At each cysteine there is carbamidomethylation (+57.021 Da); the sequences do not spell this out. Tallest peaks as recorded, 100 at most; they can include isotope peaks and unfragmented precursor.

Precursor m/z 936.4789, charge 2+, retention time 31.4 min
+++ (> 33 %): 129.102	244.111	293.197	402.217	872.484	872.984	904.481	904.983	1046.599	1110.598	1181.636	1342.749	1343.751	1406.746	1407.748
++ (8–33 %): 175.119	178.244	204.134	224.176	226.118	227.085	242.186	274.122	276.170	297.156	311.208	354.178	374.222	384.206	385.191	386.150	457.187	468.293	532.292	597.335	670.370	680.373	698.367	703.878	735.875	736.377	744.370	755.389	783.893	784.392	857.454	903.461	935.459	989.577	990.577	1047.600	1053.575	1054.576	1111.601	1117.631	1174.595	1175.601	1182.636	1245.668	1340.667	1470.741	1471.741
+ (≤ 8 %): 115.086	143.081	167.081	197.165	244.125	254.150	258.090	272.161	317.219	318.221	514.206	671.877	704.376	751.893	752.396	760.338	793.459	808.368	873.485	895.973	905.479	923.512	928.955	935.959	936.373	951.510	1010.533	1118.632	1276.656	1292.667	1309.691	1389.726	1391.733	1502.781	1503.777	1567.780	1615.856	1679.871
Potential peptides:
#1 KLCPQAGPVLM(ox)EPIM(ox)R | 0.99
Mods: oxidation on M11 and oxidation on M15; Calculated monoisotopic mass: 1870.9467 Da; Error: -1.9 ppm; Protein match: Elongation factor G (fusA, A0A0S3UJJ2); Species: Prevotella intermedia; Order not shown by the fragments: K1-L2, P4-A6, P8-V9, M11-E12, P13-M15
Fragment matches:
904.481 → precursor-CH4SO++
904.983 → precursor-CH4SO++ isotope
1406.746 → y13-CH4SO
1110.598 → y10-CH4SO
402.217 → b3
1407.748 → y13-CH4SO isotope
1181.636 → y11-CH4SO
1053.575 → y9-CH4SO
386.150 → internal CPQ
468.293 → y4-CH4SO
1470.741 → y13
1174.595 → y10
1111.601 → y10-CH4SO isotope
532.292 → y4
226.118 → internal AGP
374.222 → a3
297.156 → internal PQA
703.878 → y13-CH4SO++
175.119 → y1
457.187 → internal CPQA
857.454 → y7-CH4SO
1182.636 → y11-CH4SO isotope
698.367 → b6
1471.741 → y13 isotope
384.206 → b3-H2O
735.875 → y13++
224.176 → b2-H2O
1054.576 → y9-CH4SO isotope
736.377 → y13++ isotope
1175.601 → y10 isotope
670.370 → a6
755.389 → b7
385.191 → b3-NH3
744.370 → y6-CH4SO
354.178 → internal PQAG
1340.667 → b12
242.186 → b2
597.335 → y5-CH4SO
254.150 → internal GPV
1309.691 → y12-CH4SO
923.512 → a9
905.479 → precursor-CH4SO++ 2nd isotope
1679.871 → y15-CH4SO
951.510 → b9
808.368 → y6
704.376 → y13-CH4SO++ isotope

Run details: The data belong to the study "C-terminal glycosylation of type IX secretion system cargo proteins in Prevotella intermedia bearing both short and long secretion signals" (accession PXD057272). Source species: Prevotella intermedia ATCC 25611 = DSM 20706. Sample conditions: strain: ATCC 25611; medium: brain-heart infusion and tryptic soy broth with hemin, vitamin K and cysteine; time: 24 h growth. Proteolysis: trypsin. Acquired on Orbitrap Fusion Lumos.